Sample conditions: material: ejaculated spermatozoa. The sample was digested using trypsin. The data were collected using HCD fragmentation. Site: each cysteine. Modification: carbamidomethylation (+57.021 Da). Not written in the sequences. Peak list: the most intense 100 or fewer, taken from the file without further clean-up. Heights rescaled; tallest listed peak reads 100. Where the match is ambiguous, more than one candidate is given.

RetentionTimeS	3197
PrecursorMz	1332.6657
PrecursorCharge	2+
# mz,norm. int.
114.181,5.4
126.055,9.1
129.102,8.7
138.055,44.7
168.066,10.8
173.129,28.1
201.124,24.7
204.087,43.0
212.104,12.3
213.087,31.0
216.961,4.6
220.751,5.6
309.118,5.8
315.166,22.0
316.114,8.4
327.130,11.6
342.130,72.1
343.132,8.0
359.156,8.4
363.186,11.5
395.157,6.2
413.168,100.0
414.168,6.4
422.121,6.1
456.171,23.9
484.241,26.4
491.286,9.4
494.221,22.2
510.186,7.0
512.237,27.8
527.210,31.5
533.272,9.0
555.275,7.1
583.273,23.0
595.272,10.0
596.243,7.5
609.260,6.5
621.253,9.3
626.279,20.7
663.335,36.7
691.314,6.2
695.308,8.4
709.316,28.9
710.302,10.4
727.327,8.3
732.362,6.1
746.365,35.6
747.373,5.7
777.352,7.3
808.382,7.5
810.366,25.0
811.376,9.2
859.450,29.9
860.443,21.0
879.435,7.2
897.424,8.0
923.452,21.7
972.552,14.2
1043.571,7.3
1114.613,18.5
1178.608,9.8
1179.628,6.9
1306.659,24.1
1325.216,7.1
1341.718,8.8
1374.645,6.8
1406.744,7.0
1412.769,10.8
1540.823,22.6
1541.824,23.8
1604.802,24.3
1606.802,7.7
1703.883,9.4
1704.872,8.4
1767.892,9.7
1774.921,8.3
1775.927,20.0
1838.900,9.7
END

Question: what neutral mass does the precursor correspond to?
2663.317 Da, which is the difference m/z − 1.00728 multiplied by 2.

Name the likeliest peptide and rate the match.
SINPDEAVAYGAAVQAAILM[Oxidation]GDKSEK, 99%

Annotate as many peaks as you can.
y1-H2O	129.102
a2	173.129
b2	201.124
b3	315.166
int. DEA	316.114
int. NPD	327.130
int. PDE	342.130
int. PDE iso1	343.132
y3	363.186
int. PDEA	413.168
int. PDEA iso1	414.168
int. NPDE	456.171
y4	491.286
int. PDEAV	512.237
int. PDEAVA	583.273
y6	663.335
b7-H2O	709.316
b7-NH3	710.302
b7	727.327
y7-CH4SO	746.365
y7-CH4SO iso1	747.373
b8-H2O	808.382
y7	810.366
y7 iso1	811.376
y8-CH4SO	859.450
b9-H2O	879.435
b9	897.424
y8	923.452
y10-CH4SO	1043.571
y11-CH4SO	1114.613
y11	1178.608
y12	1306.659
y14-CH4SO	1412.769
y16-CH4SO	1540.823
y16-CH4SO iso1	1541.824
y16	1604.802
y17	1767.892
y18-CH4SO	1774.921
y18	1838.900

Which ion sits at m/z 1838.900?
m/z 1838.900 is due to y18, that is, the last 18 residues (AYGAAVQAAILMGDKSEK), charge 1+.